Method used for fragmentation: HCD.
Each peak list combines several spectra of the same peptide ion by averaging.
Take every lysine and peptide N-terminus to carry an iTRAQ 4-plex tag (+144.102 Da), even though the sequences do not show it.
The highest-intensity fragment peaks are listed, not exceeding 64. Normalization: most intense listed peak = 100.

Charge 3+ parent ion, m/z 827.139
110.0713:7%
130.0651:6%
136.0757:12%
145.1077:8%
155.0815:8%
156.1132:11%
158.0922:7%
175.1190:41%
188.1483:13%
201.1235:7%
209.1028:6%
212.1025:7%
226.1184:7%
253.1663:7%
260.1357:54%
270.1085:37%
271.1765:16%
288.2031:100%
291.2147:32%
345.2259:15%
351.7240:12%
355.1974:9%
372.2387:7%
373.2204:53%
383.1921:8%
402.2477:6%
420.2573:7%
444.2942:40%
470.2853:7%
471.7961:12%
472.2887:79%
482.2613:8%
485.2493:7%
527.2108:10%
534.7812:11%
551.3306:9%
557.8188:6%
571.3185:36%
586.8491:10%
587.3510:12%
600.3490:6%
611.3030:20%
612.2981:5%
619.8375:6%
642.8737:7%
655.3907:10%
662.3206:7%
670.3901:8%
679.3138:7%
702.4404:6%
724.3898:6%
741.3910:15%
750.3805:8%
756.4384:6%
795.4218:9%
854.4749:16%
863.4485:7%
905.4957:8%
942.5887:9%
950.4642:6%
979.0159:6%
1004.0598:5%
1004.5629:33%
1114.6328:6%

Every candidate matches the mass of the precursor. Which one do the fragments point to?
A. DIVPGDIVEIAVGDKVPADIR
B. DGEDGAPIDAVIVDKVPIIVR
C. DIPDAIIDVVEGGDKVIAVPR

A, DIVPGDIVEIAVGDKVPADIR. Series b and y, matched ions: 15 for A, 2 for B and 5 for C.

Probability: 0.99
Matched peaks:
145.1077: cleaved tag
155.0815: internal PG
158.0922: y1-NH3
175.1190: y1
260.1357: b1
270.1085: internal PGD
271.1765: y2-NH3
288.2031: y2
345.2259: a2
373.2204: b2
383.1921: internal PGDI
444.2942: a3
471.7961: y7²⁺
472.2887: b3
482.2613: internal PGDIV
551.3306: b4-H2O
557.8188: y9²⁺
571.3185: y5
611.3030: internal PGDIVE
612.2981: internal PGDIVE 13C
642.8737: y11²⁺
670.3901: y6
741.3910: b6
854.4749: b7
942.5887: y7
1004.5629: y18²⁺
1114.6328: y9